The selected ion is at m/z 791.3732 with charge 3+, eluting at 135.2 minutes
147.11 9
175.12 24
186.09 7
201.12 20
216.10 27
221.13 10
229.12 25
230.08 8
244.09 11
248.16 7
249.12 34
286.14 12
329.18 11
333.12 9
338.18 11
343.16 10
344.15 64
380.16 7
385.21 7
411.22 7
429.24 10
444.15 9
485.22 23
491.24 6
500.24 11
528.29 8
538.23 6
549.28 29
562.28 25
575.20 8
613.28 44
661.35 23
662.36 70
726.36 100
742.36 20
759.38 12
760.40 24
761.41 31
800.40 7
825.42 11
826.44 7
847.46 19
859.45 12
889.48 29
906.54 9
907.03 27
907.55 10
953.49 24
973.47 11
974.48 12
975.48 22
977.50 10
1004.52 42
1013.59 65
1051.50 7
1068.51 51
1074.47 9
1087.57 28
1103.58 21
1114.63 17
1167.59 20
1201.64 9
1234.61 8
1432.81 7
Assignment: LDDIGVEGM[Oxidation]QMVDQVIQM[Oxidation]YR, likely; alternatively LDDIGVEGMQM[Oxidation]VDQVIQM[Oxidation]YR, unlikely
Protein match: Probable transaldolase (tal, Q6MRM6); Position in protein: 133-152; Species: Bdellovibrio bacteriovorus
Annotation (first sequence): y1+ at 175.12, y2+ at 338.18, y3+ at 485.22, y4+ at 613.28, y5+ at 726.36, y6+ at 825.42, y7+ at 953.49, y8+ at 1068.51, y9+ at 1167.59, b2+ at 229.12, b3+ at 344.15, b7+ at 742.36, b10+ at 1074.47, y4-CH4SO+ at 549.28, y5-CH4SO+ at 662.36, y8-CH4SO+ at 1004.52, y8-NH3+ at 1051.50, y9-CH4SO+ at 1103.58, a2+ at 201.12, internal DIG at 286.14, internal GM[Oxidation]Q at 333.12, internal VDQ at 343.16, internal DIGV at 385.21

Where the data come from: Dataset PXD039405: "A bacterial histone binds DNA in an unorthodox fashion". Recorded for this sample: organism: Bdellovibrio bacteriovorus; material: cells; extract: whole cell extract; method: Q Exactive, HCD, 120 min gradient. Digestion protease: trypsin. Spectra were acquired by HCD fragmentation.